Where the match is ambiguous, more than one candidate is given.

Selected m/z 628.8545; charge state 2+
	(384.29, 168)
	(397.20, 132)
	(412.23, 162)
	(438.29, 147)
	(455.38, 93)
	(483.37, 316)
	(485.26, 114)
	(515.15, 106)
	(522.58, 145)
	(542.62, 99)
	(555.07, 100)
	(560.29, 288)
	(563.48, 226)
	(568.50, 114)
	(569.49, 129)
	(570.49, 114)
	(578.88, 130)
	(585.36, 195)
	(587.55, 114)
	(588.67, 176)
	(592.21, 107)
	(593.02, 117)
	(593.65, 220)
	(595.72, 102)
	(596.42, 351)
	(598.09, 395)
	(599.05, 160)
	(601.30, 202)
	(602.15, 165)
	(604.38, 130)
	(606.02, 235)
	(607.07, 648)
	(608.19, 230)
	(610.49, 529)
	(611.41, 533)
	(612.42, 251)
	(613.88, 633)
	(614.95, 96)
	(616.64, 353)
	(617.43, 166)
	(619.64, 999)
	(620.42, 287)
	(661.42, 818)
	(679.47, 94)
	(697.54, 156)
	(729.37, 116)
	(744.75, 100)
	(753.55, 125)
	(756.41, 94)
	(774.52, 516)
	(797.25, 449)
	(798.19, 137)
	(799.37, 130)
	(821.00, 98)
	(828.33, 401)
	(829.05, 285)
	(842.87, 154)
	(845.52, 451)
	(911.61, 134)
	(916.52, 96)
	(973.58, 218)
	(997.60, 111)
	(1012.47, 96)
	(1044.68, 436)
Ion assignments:
y3 +HQL: 397.20
y4 +Y: 560.29
y5 +T: 661.42
y6 +I: 774.52
y7 +A: 845.52
y8 +A: 916.52
y9 +G: 973.58
y10 +A: 1044.68
b5: 412.23
b6 +A: 483.37
b7 +I: 596.42
b8 +T: 697.54
b10 +YH: 997.60
b8-H2O: 679.47
a5: 384.29
prec-H2O++: 619.64
First choice: VLAGAAITYHQL
Assignment confidence: 0.99
Also possible: none close
Modified residues: none
Formula: C58H93N15O16
Calculated mass: 1255.6925 Da
Matched intensity: 35%
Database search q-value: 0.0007
From protein: Putative amidohydrolase YhaA (yhaA, O07598)
Residues: 385-396
Observed mass: 1255.694 Da

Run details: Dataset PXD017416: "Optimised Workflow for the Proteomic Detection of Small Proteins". The sample is from Bacillus subtilis subsp. subtilis str. 168. Sample details: strain: 168 trp+; material: cells; extract: Lys-C digest; method: LTQ Orbitrap Elite, CID. Fragmentation was done with CID. Low-resolution MS/MS; allow 0.5 m/z on fragment masses.